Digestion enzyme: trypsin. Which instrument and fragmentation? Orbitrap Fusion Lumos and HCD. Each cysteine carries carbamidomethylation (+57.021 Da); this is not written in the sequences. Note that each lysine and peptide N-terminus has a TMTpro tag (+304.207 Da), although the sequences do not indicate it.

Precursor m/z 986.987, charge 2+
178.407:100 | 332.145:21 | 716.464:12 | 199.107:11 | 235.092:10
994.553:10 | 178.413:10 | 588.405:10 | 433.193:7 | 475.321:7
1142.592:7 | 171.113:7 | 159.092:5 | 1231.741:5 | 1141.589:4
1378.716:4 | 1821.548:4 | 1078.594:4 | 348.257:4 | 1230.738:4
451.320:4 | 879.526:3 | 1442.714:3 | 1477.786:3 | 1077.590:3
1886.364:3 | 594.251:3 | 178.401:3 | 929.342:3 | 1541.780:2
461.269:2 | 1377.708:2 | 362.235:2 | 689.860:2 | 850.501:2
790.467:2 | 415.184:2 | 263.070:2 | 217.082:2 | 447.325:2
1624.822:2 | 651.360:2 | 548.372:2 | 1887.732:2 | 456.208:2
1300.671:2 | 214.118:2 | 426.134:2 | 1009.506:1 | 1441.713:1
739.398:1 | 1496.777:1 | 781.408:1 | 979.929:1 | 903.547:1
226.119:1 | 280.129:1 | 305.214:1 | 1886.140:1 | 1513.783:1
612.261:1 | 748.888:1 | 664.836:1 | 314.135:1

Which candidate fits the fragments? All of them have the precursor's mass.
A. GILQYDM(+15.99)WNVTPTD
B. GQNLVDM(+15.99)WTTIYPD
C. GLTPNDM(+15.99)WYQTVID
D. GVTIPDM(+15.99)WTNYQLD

Which one? A, GILQYDM(+15.99)WNVTPTD. b and y ions matched: 11 for A, 1 for B, 2 for C and 1 for D.

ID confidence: high, 99%
Assigned peaks: 159.092 -> Imm-W | 217.082 -> y(2)-H2O | 235.092 -> y(2) | 305.214 -> whole tag | 314.135 -> y(3)-H2O | 332.145 -> y(3) | 362.235 -> b(1) | 415.184 -> y(4)-H2O | 426.134 -> int. YDM(+15.99) | 433.193 -> y(4) | 447.325 -> a(2) | 475.321 -> b(2) | 588.405 -> b(3) | 716.464 -> b(4) | 879.526 -> b(5) | 994.553 -> b(6) | 1077.590 -> b(7)-CH4SO | 1141.589 -> b(7) | 1377.708 -> b(9)-CH4SO | 1441.713 -> b(9)